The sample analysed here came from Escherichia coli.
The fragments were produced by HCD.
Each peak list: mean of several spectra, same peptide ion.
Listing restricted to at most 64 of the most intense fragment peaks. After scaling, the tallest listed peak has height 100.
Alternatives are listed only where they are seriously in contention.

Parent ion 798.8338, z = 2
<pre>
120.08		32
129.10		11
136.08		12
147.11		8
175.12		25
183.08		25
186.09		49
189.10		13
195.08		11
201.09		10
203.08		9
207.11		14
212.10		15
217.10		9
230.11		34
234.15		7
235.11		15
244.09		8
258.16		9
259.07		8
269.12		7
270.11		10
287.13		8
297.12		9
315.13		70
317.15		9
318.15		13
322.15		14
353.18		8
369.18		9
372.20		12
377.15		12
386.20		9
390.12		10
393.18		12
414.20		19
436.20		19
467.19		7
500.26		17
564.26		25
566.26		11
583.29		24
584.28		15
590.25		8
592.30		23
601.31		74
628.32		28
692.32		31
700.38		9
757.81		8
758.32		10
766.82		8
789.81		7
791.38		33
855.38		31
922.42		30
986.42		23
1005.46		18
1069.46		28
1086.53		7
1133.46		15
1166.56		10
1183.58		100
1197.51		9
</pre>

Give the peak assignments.
ion	m/z
y1	175.12
y2	322.15
y3	436.20
y4	564.26
y5	692.32
y6	855.38
y7	986.42
y8	1133.46
b2	235.11
y2-CH4SO	258.16
y3-CH4SO	372.20
y4-CH4SO	500.26
y5-CH4SO	628.32
y6-CH4SO	791.38
y7-CH4SO	922.42
y8-CH4SO	1069.46
y9-CH4SO	1197.51
b2-H2O	217.10
b3-H2O	318.15
a2	207.11
internal-TQM(+15.99)	377.15
imm F	120.08
imm Y	136.08

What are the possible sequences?
FSTQM(+15.99)MYQQNM(+15.99)R [0.95]

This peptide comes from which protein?
Flagellar hook-associated protein 3 (flgL, P29744), residues 3 to 14.

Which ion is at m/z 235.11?
The ion at m/z 235.11 is b2, corresponding to the first 2 residues (FS), charge 1+.

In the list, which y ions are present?
y1, y2, y3, y4, y5, y6, y7 and y8.